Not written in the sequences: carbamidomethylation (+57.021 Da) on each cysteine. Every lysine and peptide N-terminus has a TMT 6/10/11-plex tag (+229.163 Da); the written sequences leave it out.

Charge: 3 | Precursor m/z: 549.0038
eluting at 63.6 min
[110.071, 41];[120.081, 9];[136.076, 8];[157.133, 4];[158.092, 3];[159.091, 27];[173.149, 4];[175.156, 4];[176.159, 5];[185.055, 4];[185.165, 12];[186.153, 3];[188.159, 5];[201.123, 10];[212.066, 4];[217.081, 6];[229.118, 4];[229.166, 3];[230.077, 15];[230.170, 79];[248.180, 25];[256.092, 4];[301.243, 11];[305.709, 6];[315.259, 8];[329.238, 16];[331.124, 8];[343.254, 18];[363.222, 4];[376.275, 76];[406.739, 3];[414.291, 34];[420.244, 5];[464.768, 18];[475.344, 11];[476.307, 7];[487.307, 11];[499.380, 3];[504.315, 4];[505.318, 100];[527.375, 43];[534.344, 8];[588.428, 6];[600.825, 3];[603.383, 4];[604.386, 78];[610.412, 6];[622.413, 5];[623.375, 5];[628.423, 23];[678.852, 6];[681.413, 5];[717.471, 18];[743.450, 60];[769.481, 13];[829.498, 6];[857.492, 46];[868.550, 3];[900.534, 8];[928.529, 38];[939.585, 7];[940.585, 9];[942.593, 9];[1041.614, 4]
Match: IALTDNALVEK
Chance of being right: 0.99
Protein: Large ribosomal subunit protein uL30 (RPL7, A0A669C8W7)
Organism: Oreochromis niloticus
Neutral mass: 1643.990 Da
Fragment annotation:
y1 +K 376.275
y2 +E 505.318
y3 +V 604.386
y4 +L 717.471
b1 +I 343.254
b2 +A 414.291
b3 +L 527.375
b4 +T 628.423
b5 +D 743.450
b6 +N 857.492
b7 +A 928.529
b8 +L 1041.614
y2-H2O 487.307
b4-H2O 610.412
a1 315.259
a3 499.380
a6 829.498
a7 900.534
int(VE-CO) 201.123
int(TD) 217.081
int(VE) 229.118
int(DN) 230.077
int(TDN) 331.124
intact tag 230.170

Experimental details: Source organism: Oreochromis niloticus niloticus. Conditions of this sample: fraction: 10. The protease used was trypsin. Instrument used: Q Exactive. Fragmentation used: HCD.